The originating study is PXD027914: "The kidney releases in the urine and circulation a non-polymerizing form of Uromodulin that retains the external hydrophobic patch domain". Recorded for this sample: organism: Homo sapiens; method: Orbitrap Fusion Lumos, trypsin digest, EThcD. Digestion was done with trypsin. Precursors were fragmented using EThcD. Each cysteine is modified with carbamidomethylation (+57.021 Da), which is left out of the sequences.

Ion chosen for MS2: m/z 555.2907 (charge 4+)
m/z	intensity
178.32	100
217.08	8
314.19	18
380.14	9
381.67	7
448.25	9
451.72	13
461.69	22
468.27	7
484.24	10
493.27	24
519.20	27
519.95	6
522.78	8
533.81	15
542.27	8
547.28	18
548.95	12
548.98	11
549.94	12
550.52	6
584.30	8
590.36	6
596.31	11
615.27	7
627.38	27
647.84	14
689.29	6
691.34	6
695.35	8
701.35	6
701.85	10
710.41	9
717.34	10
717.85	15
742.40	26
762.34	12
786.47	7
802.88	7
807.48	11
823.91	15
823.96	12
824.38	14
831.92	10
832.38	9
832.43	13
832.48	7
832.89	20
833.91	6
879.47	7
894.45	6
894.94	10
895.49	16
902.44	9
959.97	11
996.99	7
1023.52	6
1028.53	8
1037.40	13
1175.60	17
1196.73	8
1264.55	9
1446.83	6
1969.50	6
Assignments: 522.78 is z9 2+, 596.31 is z10 2+, 647.84 is y11 2+, 717.34 is c12 2+, 717.85 is c12 2+ 13C, 786.47 is z7, 894.45 is z15 2+, 894.94 is z15 2+ 13C, 959.97 is c16 2+, 1028.53 is c9, 1175.60 is c10
Likeliest peptide: IPFGVHICSFEEKPPYGIK, probability 80%; else IPFGVHLCSFEEKPPYGIK, probability 10%
These differ only by I and L, which have the same mass.